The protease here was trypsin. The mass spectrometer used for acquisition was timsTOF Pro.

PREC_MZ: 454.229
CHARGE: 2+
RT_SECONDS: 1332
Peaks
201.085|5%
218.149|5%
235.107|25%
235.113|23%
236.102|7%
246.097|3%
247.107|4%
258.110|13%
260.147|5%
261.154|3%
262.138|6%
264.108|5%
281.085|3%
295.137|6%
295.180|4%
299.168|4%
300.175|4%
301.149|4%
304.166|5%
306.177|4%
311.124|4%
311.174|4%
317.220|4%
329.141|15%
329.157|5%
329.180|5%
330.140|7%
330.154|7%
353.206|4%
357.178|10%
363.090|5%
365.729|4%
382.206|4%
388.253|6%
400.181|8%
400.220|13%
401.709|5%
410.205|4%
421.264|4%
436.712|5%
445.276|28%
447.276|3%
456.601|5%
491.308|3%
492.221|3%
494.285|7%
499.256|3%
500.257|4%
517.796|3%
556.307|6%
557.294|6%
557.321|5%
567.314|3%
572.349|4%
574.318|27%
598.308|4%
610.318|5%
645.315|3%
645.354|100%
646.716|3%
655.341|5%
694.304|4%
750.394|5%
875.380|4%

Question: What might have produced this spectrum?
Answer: DFAEGAVAK
Reliability: near certain
Could also be: none

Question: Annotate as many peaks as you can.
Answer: 218.15 = y2+; 317.22 = y3+; 388.25 = y4+; 445.28 = y5+; 574.32 = y6+; 645.35 = y7+; 556.31 = y6-H2O+; 557.29 = y6-NH3+; 235.11 = a2+; 201.09 = internal AE; 258.11 = internal AEG; 299.17 = internal GAVA; 329.14 = internal AEGA; 357.18 = internal EGAV

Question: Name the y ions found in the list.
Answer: y2, y3, y4, y5, y6 and y7.

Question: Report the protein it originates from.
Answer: UDP-N-acetylmuramoyl-L-alanyl-D-glutamate--2,6-diaminopimelate ligase (murE, Q9A595), residues 47 to 55.

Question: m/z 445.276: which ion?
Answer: The peak at m/z 445.276 is the ion y5+, which here means the last 5 residues (GAVAK), charge 1+.